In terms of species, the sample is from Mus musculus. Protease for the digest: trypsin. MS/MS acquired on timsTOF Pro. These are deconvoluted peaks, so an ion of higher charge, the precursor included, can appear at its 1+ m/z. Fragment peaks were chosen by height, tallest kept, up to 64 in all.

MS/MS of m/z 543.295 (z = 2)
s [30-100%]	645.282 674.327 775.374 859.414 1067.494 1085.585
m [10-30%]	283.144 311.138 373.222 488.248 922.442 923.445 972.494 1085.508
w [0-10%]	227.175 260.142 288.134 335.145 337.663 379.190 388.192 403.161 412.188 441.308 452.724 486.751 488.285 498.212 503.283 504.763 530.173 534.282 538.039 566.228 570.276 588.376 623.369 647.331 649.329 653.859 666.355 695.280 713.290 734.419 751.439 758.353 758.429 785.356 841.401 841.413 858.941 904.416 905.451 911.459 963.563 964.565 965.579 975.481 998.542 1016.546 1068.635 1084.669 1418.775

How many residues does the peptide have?
The peptide has 7 residues.

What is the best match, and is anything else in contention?
LLK(+86.04)FYC(+57.02)R
Est. probability: 90%

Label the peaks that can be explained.
  335.145 y2 +C(+57.02)R
  498.212 y3 +Y
  645.282 y4 +F
  859.414 y5 +K(+86.04)
  972.494 y6 +L
  486.751 y6++
  227.175 b2 +LL
  441.308 b3 +K(+86.04)
  588.376 b4 +F
  751.439 b5 +Y
  911.459 b6 +C(+57.02)
  734.419 b5-NH3
  534.282 p-H2O++
  1085.585 p

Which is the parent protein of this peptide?
Farnesyl pyrophosphate synthase (Fdps, Q920E5), residues 142 to 148.